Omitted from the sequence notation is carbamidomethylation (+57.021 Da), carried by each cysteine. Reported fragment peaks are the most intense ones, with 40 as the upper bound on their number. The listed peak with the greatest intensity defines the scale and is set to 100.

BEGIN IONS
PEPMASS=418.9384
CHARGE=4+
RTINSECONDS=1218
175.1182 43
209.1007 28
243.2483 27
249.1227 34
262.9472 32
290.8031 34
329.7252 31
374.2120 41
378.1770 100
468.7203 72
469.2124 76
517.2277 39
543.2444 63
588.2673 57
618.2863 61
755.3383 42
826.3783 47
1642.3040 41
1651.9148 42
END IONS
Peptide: DKTDGAMQAHEDAQR (prob. 99%)
Modified residues: none; Monoisotopic mass: 1671.7271 Da; Error: -1.6 ppm; Bond coverage: 7 of 14; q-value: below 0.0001; Protein: Rootletin (CROCC, Q5TZA2); Position in protein: 575-589; Organism: Homo sapiens; Neutral mass: 1671.724 Da
Marked peaks: 175.1182 is y1, 374.2120 is y3, 618.2863 is y5, 755.3383 is y6, 378.1770 is y6++, 826.3783 is y7, 543.2444 is y9++, 517.2277 is b5, 588.2673 is b6, 468.7203 is y8-H2O++, 469.2124 is y8-NH3++

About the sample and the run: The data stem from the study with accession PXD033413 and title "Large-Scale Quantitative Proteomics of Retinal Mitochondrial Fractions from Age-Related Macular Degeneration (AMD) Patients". Sample organism: Homo sapiens. Protease: trypsin. Spectra were acquired on Orbitrap Fusion Lumos.